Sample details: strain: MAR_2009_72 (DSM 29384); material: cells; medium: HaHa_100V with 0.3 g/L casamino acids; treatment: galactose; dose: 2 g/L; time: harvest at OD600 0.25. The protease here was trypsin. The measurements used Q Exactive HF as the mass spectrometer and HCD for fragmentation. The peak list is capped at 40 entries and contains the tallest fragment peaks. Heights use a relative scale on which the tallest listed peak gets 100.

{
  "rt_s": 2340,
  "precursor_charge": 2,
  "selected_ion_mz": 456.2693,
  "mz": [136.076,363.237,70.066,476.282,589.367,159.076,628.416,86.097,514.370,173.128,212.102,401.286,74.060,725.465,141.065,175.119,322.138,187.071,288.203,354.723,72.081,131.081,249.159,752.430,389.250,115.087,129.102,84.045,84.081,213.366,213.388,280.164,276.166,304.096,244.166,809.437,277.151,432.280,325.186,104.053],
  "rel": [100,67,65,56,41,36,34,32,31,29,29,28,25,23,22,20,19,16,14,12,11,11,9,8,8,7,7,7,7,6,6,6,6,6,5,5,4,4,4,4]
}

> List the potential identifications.
ADPNILIR
Assignment confidence: confident
Lower-ranked matches: none in contention

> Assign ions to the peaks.
70.066 -> imm(P), 86.097 -> imm(L/I), 159.076 -> a2, 175.119 -> y1, 187.071 -> b2, 212.102 -> int. PN, 288.203 -> y2, 325.186 -> int. PNI, 354.723 -> y6-NH3^2, 363.237 -> y6^2, 401.286 -> y3, 514.370 -> y4, 628.416 -> y5, 725.465 -> y6
Probable co-eluting peptide: TGYLSLTR [z=2] - 276.166 -> y2, 322.138 -> b3, 389.250 -> y3, 476.282 -> y4, 589.367 -> y5, 752.430 -> y6